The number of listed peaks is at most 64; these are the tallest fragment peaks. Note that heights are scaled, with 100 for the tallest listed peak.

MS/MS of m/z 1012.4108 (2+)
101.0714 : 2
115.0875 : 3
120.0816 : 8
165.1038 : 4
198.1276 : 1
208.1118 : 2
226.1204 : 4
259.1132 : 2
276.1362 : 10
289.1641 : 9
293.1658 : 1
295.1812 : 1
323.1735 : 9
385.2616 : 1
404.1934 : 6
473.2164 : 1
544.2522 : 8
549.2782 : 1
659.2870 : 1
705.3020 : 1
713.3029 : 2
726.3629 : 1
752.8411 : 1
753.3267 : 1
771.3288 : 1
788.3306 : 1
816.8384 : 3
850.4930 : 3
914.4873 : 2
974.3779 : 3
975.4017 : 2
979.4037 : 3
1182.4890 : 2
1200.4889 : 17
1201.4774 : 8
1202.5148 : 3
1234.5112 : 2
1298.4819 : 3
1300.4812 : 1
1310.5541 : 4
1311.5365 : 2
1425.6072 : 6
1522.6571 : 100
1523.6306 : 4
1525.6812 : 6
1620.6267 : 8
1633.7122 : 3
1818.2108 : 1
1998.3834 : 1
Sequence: FQQPPQPEGEEDAS(ph)DGGR
Certainty: 0.99
Formula: C80H119N24O36P
Theoretical neutral mass: 2022.7956 Da
Error: +5.6 ppm
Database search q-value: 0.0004
Residues whose order the peaks leave open: F1-Q2, P4-Q6, P7-S14, G16-R18
Peak identities: 101.0714 imm Q, 120.0816 imm F, 226.1204 QP internal, 276.1362 b2, 289.1641 y3, 323.1735 QPP internal, 404.1934 b3, 473.2164 y5-H3PO4, 544.2522 y6-H3PO4, 713.3029 y14-H3PO4 2+, 726.3629 b6, 1200.4889 y12-H3PO4, 1425.6072 y14-H3PO4, 1522.6571 b14-H3PO4, 1620.6267 b14

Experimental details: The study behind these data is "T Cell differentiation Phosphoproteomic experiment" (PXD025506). Organism: Mus musculus. Recorded for this sample: strain: D10.G4.1 T cell line; material: CD4+ T cells; time: 10 min; medium: RPMI 1640 with 10% fetal bovine serum and IL-2; extract: Fe-NTA phosphopeptide enrichment of tryptic digest. The proteins had been digested by trypsin. Spectra from Q Exactive HF.